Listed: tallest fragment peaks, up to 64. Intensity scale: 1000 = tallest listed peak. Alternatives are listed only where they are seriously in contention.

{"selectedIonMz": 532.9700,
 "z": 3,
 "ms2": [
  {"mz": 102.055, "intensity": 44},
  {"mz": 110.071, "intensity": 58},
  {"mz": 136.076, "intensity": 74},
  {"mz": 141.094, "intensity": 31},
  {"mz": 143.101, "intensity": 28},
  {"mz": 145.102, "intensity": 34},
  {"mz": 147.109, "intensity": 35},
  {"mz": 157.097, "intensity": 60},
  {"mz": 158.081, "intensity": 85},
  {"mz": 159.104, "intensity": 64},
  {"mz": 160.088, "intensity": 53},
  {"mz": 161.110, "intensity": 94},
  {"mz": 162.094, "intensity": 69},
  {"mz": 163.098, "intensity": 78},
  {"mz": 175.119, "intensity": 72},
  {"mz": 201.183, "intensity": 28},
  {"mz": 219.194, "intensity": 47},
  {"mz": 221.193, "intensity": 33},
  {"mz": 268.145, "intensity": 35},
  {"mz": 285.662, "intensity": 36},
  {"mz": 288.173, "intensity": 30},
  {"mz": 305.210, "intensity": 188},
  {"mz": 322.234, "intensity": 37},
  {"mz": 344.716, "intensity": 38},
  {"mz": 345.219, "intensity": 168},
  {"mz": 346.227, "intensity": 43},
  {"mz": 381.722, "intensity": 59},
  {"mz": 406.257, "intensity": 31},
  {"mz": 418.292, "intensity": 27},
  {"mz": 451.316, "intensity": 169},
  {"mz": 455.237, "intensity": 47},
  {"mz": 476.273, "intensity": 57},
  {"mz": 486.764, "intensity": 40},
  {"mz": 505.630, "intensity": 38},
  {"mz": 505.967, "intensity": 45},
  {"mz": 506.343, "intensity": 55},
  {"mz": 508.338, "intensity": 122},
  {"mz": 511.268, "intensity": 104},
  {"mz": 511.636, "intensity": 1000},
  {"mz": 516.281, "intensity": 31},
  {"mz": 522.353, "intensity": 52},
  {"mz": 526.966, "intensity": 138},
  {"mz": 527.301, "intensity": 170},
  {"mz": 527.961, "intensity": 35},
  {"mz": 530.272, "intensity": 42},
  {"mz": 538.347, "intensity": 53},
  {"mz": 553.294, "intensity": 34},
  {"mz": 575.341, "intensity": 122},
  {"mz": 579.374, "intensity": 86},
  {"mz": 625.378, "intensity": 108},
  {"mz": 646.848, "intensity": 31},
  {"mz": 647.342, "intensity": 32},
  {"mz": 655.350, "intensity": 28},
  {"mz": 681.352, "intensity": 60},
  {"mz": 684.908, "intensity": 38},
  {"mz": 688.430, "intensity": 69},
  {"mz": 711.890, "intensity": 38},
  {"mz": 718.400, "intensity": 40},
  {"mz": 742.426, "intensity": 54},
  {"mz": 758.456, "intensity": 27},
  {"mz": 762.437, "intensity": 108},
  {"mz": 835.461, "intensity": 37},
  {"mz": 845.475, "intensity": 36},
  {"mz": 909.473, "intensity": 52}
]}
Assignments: 175.119 [y1 +R] | 538.347 [y4 +HLL] | 625.378 [y5 +S] | 762.437 [y6 +H] | 381.722 [y6^2] | 909.473 [y7 +M[+15.9949]] | 455.237 [y7^2] | 476.273 [b2 +[+304.2054]-GN] | 575.341 [b3 +V] | 688.430 [b4 +L] | 835.461 [b5 +M[+15.9949]] | 486.764 [b6^2 +H] | 530.272 [b7^2 +S] | 655.350 [b9^2 +HL] | 711.890 [b10^2 +L] | 845.475 [y7-CH4SO] | 646.848 [b9-NH3^2] | 511.636 [prec-CH4SO^3] | 526.966 [prec-H2O^3] | 527.301 [prec-NH3^3] | 110.071 [immonium H] | 305.210 [whole tag]
ID: [+304.2054]-GNVLM[+15.9949]HSHLLR (99%)
Modified residues: an iTRAQ 8-plex tag on the N-terminus and oxidation on M5
Calculated monoisotopic mass: 1595.8873 Da
Mass error: +0.6 ppm
Explained intensity: 52%
Cleavages seen: 8 of 10
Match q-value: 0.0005
Species: Phaeodactylum tricornutum

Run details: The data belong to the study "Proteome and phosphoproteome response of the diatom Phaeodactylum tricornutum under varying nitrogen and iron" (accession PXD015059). Species: Phaeodactylum tricornutum. Recorded for this sample: material: cells. Protease: trypsin. MS instrument: LTQ Orbitrap Velos.